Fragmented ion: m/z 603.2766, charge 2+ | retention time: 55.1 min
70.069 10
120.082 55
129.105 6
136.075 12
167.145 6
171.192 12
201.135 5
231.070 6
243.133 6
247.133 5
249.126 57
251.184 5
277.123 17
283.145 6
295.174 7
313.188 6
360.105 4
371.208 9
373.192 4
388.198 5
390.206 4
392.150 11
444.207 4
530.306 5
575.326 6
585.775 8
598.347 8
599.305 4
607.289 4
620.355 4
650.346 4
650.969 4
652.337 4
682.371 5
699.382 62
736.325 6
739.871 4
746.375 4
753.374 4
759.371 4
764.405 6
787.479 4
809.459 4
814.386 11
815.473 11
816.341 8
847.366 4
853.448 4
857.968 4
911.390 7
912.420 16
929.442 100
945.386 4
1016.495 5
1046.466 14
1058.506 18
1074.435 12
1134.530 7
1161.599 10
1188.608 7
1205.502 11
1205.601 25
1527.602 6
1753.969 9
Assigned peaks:
- 295.174: y2 +YL
- 598.347: y4 +RF
- 699.382: y5 +T
- 814.386: y6 +D
- 929.442: y7 +D
- 1058.506: y8 +E
- 277.123: b2 +FE
- 392.150: b3 +D
- 911.390: b7
- 1074.435: b8 +Y
- 682.371: y5-17
- 912.420: y7-17
- 249.126: a2
- 1046.466: a8
- 360.105: internal-EDD
- 373.192: internal-DTR
- 120.082: imm F
- 136.075: imm Y
Suggested sequence: FEDDTRFYL
Conf.: 99%
Chemical formula: C56H76N12O18 | Monoisotopic mass: 1204.5401 Da | Explained intensity: 59% | Bonds covered: 7 of 8 | Organism: Homo sapiens | Precursor neutral mass: 1204.539 Da

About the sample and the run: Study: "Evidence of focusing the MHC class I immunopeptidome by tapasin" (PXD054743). The sample material stems from Homo sapiens. Sample conditions: strain: LCL 721.220; material: B-lymphoblast cell line; genotype: HLA-B*44:05 W147A mutant with tapasin; extract: MHC class I immunoaffinity purified peptides, acid eluted; fraction: 4. Which protease was used? None; the peptides were measured undigested. The instrument was TripleTOF 5600.